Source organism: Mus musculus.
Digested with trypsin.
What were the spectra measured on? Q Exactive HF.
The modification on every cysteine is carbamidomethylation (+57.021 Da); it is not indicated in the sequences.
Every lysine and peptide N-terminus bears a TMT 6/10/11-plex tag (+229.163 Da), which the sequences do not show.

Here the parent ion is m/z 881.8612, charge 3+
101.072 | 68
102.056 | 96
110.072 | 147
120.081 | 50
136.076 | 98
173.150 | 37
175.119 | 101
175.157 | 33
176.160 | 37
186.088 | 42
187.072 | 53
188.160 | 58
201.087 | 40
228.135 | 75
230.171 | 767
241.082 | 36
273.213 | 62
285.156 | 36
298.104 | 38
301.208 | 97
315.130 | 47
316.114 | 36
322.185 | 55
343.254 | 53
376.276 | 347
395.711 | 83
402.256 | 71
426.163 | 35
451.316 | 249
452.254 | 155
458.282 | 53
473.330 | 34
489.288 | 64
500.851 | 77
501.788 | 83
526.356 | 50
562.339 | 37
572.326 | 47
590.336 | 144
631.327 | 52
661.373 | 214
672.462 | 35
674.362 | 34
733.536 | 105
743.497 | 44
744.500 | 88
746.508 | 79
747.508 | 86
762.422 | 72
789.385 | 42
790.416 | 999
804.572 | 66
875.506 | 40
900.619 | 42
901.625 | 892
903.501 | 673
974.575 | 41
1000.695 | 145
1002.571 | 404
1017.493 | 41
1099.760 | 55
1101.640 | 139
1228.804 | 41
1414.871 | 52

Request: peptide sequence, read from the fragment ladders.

A neutral mass of 2642.562 Da follows from the precursor at m/z 881.8612 with charge 3+.

From a start of water plus a proton (19.018), the y ions read from the C-terminal end:
y1 376.276: +357.258 = K(+229.16)
y2 733.536: +357.260 = K(+229.16)
y3 804.572: +71.036 = A
y4 901.625: +97.053 = P
y5 1000.695: +99.070 = V
y6 1099.760: +99.065 = V
y7 1228.804: +129.044 = E
y? 1414.871: +186.067 = tentatively W, or A + D, or E + G, order unknown
Going from the last y ion to the whole peptide (MH+): 1228.70 = unidentified residues

b series, N-terminal residue first, counted from a proton (1.007):
b1 301.208: +300.201 = A with the terminal +229.16
b2 402.256: +101.048 = T
b3 489.288: +87.032 = S
b4 590.336: +101.048 = T
b5 661.373: +71.037 = A
b6 790.416: +129.043 = E
b7 903.501: +113.085 = L/I
b8 1002.571: +99.070 = V
b9 1101.640: +99.069 = V

Across the two ladders, b 1101.640 to the complement of y 1414.871: 128.07 = Q

From these steps alone: ATSTAELVVQ(186.067 Da)EVVPAKK. Any L could be I.

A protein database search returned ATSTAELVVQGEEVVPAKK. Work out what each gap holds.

GE accounts for the 186.067 gap (calc. 186.064).
The whole peptide comes to 2642.546 Da, against 2642.562 measured.

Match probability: 99%
Ion assignments:
y1	376.28
y2	733.54
y3	804.57
y4	901.63
y4 2+	451.32
y5	1000.70
y5 2+	500.85
y6	1099.76
y7	1228.80
y9	1414.87
b1	301.21
b2	402.26
b3	489.29
b4	590.34
b5	661.37
b6	790.42
b7	903.50
b8	1002.57
b9	1101.64
b4-H2O	572.33
a1	273.21
a4	562.34
a6	762.42
a7	875.51
a8	974.58
int(QG)	186.09
int(GE)	187.07
int(AE)	201.09
int(VQ)	228.14
int(VQG)	285.16
int(GEE-H2O)	298.10
int(QGE)	315.13
int(GEE)	316.11
int(PAK)	526.36
immonium Q	101.07
immonium E	102.06
intact tag	230.17